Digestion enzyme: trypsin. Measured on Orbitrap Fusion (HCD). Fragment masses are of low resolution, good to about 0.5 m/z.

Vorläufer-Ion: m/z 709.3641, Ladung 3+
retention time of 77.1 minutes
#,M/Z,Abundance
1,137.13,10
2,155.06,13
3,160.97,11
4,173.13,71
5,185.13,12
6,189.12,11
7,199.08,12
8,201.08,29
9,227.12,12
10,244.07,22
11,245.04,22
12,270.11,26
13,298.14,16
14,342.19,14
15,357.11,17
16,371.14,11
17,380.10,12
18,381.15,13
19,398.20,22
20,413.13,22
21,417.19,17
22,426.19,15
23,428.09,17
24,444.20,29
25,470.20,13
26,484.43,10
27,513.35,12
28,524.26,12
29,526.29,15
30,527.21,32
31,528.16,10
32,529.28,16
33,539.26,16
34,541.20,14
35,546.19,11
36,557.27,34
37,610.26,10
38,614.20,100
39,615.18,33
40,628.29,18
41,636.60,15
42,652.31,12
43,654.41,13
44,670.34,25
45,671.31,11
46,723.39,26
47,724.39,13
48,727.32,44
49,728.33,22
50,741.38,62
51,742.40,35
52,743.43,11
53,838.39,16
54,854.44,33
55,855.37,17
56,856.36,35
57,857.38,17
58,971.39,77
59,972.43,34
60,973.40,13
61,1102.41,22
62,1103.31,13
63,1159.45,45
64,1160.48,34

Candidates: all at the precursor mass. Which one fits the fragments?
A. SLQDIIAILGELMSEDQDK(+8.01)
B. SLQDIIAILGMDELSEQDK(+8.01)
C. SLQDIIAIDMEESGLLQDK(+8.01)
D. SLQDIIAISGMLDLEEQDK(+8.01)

B (SLQDIIAILGMDELSEQDK(+8.01)). The b and y ion matches total 14 for A, 17 for B, 11 for C and 11 for D.

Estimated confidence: 99%
Matched peaks:
* 155.06 = y1
* 173.13 = a2
* 201.08 = b2
* 270.11 = y2
* 381.15 = y3-NH3
* 398.20 = y3
* 426.19 = b4-H2O
* 444.20 = b4
* 484.43 = b9++
* 527.21 = y4
* 528.16 = y4 M+1
* 529.28 = a5
* 539.26 = b5-H2O
* 557.27 = b5
* 614.20 = y5
* 615.18 = y5 M+1
* 636.60 = y11++
* 652.31 = b6-H2O
* 670.34 = b6
* 671.31 = b6 M+1
* 723.39 = b7-H2O
* 727.32 = y6
* 728.33 = y6 M+1
* 741.38 = b7
* 742.40 = b7 M+1
* 838.39 = y7-H2O
* 854.44 = b8
* 855.37 = b8 M+1
* 856.36 = y7
* 857.38 = y7 M+1
* 971.39 = y8
* 972.43 = y8 M+1
* 1102.41 = y9
* 1103.31 = y9 M+1
* 1159.45 = y10
* 1160.48 = y10 M+1